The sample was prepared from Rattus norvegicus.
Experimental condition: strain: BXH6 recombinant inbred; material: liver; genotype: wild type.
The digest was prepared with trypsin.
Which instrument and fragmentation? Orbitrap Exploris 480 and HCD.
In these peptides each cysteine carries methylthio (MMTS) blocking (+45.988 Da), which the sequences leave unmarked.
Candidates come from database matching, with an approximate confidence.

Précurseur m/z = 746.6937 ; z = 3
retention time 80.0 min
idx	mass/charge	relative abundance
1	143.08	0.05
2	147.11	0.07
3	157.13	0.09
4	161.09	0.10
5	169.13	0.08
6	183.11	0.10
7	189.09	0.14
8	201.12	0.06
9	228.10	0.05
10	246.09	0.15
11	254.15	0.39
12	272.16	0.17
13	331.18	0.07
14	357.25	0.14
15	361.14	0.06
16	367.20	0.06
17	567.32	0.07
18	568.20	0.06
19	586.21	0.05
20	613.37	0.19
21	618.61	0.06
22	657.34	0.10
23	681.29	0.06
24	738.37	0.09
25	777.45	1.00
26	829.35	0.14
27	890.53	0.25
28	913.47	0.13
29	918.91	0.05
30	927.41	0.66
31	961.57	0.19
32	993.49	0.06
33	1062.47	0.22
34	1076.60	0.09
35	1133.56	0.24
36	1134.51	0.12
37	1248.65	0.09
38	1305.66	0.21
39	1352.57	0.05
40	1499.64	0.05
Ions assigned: 147.11 -> y1; 657.34 -> y5; 1352.57 -> y11; 1499.64 -> y12; 829.35 -> y14²⁺; 927.41 -> y16²⁺; 201.12 -> b2; 272.16 -> b3; 918.91 -> y16-NH3²⁺; 183.11 -> b2-H2O; 254.15 -> b3-H2O
Peptide candidates:
- LSAIPVSAFCDSESKPHFEK - fairly confident, 90%
Modified residues: only the fixed ones | Elemental formula: C99H152N24O31S2 | Calculated monoisotopic mass: 2237.0497 Da | Error: +4.3 ppm | Order taken from the database: L1-S2, P5-V6, S7-A8, C10-K15, P16-E19
Apparently also in the isolation window: STGDGDALPLSLGYK (2+), giving 189.09 -> b2; 361.14 -> b4; 367.20 -> y3; 777.45 -> y7; 890.53 -> y8; 961.57 -> y9; 1076.60 -> y10; 1248.65 -> y12; 1305.66 -> y13